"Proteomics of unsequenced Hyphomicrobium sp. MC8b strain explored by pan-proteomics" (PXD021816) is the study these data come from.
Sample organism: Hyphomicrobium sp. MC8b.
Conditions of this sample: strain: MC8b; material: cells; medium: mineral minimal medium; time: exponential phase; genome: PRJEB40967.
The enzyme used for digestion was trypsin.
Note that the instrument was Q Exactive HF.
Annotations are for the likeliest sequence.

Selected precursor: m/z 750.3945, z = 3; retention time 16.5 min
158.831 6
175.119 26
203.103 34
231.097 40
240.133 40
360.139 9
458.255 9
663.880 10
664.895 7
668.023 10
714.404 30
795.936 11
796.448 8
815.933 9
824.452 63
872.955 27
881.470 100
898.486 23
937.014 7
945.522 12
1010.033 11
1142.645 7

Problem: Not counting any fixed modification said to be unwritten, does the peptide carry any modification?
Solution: None.

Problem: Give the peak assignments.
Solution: y1 at 175.119, a2 at 203.103, b2 at 231.097, b3 at 360.139, y9^2+ at 458.255, y13^2+ at 663.880, y14^2+ at 714.404, y15^2+ at 795.936, y16-NH3^2+ at 815.933, y16^2+ at 824.452, y17-NH3^2+ at 872.955, y17^2+ at 881.470, y9-NH3 at 898.486, y18-NH3^2+ at 937.014, y18^2+ at 945.522, y19^2+ at 1010.033, y11 at 1142.645

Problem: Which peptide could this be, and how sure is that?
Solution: TEEKNGYTAIQVGGGTRKPSR
P(correct): 99%
Next best: nothing close